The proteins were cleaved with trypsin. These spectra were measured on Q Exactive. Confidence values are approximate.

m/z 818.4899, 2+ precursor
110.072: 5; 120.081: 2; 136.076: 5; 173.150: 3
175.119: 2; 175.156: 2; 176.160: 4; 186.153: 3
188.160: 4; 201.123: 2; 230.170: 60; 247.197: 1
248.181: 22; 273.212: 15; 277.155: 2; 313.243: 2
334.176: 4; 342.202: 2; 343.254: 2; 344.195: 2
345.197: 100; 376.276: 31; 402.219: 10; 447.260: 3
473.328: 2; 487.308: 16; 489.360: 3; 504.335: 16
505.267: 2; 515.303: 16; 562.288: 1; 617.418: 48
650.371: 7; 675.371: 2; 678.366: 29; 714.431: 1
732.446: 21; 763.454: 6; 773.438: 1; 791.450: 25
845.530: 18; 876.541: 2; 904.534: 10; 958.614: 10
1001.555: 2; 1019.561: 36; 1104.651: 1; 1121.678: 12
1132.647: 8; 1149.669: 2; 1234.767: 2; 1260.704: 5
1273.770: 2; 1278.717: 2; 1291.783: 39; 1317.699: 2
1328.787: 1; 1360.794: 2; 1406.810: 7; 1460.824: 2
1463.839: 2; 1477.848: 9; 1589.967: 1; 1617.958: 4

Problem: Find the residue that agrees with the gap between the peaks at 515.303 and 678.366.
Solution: The interval measures 163.063 and matches tyrosine (Y), residue mass 163.063.

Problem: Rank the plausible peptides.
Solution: [TMT6plex]-N[Deamidated]GIYIIDLQK[TMT6plex], 0.99

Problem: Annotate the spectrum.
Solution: {"b(1)": 345.197, "tag ion": 230.170, "y(3)": 617.418, "y(9)": 1291.783, "b(7)": 1019.561, "y(1)": 376.276, "b(4)": 678.366, "b(5)": 791.450, "y(4)": 732.446, "y(5)": 845.530, "b(3)": 515.303, "a(3)": 487.308, "y(2)": 504.335, "y(7)": 1121.678, "y(6)": 958.614, "b(2)": 402.219, "b(6)": 904.534, "b(8)": 1132.647, "a(4)": 650.371, "a(5)": 763.454, "b(9)": 1260.704, "imm. Y": 136.076, "GIY internal": 334.176, "GIYI internal": 447.260, "IY internal": 277.155, "b(7)-H2O": 1001.555, "IID internal": 342.202, "YIID internal": 505.267, "y(9)-H2O": 1273.770, "y(8)": 1234.767, "a(6)": 876.541, "y(7)-NH3": 1104.651, "y(4)-H2O": 714.431, "b(5)-H2O": 773.438}

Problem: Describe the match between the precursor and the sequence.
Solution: Calculated m/z: 818.4897; error: +0.2 ppm.

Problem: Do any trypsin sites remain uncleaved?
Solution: Zero.